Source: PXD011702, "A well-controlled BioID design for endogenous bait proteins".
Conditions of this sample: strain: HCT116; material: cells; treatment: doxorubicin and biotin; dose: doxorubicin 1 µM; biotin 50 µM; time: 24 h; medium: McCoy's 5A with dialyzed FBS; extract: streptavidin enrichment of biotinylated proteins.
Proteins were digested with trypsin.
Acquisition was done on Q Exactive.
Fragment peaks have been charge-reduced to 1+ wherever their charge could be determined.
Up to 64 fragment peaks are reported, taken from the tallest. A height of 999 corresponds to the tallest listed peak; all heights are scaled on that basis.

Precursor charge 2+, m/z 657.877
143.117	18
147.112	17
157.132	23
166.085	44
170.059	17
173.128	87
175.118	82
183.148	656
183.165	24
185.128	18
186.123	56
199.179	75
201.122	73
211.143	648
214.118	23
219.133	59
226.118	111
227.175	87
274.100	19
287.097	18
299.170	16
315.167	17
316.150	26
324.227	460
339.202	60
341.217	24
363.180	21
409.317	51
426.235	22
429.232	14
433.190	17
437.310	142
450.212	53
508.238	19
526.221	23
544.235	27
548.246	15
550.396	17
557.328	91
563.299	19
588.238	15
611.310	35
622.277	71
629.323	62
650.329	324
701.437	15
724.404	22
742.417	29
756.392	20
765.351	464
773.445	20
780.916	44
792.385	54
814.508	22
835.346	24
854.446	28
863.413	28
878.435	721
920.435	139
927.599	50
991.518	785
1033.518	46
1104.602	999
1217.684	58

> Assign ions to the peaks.
y1 +R (175.118), y3 +GM (363.180), y4 +S (450.212), y5 +L (563.299), y6 +S (650.329), y7 +D (765.351), y8 +L (878.435), y9 +L (991.518), y10 +I (1104.602), y11 +I (1217.684), b2 +PI (211.143), b3 +I (324.227), b4 +L (437.310), b5 +L (550.396), y4-NH3 (433.190), a2 (183.148), a4 (409.317), SL-CO internal (173.128), II-CO internal (199.179), SL internal (201.122), II internal (227.175), LDS internal (316.150), LLDS internal (429.232)

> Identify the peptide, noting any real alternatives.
{"PIILLDSLSGMR": "99%"}

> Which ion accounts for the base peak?
m/z 1104.602 represents y10, namely the last 10 residues (ILLDSLSGMR), charge 1+.

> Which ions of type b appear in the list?
b2, b3, b4 and b5.

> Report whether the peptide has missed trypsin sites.
There are none.

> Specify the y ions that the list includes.
y1, y3, y4, y5, y6, y7, y8, y9, y10 and y11.